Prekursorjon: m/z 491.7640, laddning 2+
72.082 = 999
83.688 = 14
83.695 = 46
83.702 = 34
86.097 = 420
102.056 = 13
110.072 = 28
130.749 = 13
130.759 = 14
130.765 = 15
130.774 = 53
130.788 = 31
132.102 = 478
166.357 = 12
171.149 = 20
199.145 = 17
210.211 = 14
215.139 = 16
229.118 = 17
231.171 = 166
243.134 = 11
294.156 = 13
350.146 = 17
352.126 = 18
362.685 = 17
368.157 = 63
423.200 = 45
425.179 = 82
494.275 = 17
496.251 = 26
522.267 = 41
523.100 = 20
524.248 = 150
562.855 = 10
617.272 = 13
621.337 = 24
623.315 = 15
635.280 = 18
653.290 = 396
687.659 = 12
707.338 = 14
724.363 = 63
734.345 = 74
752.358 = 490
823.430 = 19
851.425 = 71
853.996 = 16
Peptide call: TEHGVEVVL (0.99)
PTMs: none; Chemical formula: C43H71N11O15; Backbone bonds with an ion: 6 of 8; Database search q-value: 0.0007; Protein match: SH2 domain-containing protein 3C (SH2D3C, Q8N5H7); Protein positions: 769-777; Protein's organism: Homo sapiens; Observed mass: 981.513 Da; Residues the ladder does not order: T1-H3
Peak annotations: 72.082: immonium V | 752.358: b7 | 132.102: y1 | 86.097: immonium L/I | 653.290: b6 | 231.171: y2 | 524.248: b5 | 425.179: b4 | 734.345: b7-H2O | 851.425: b8 | 724.363: a7 | 368.157: b3 | 423.200: internal-EHGV | 110.072: immonium H | 496.251: a5 | 171.149: internal-VV-CO | 823.430: a8 | 635.280: b6-H2O | 229.118: internal-VE | 199.145: internal-VV | 350.146: b3-H2O | 102.056: immonium E | 294.156: internal-HGV

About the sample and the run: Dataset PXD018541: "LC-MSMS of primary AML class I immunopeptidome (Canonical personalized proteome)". Source species: Homo sapiens. About 98 million thawed leukemic blasts were snap-frozen. MHC class I peptides were immunopurified and analysed by label-free LC-MS/MS on a Q Exactive HF, mostly in two technical replicates per sample. The sample: material: leukemic blasts; clinical group: acute myeloid leukemia; extract: MHC class I peptides. No protease was added before measurement. Instrument for these spectra: Q Exactive HF.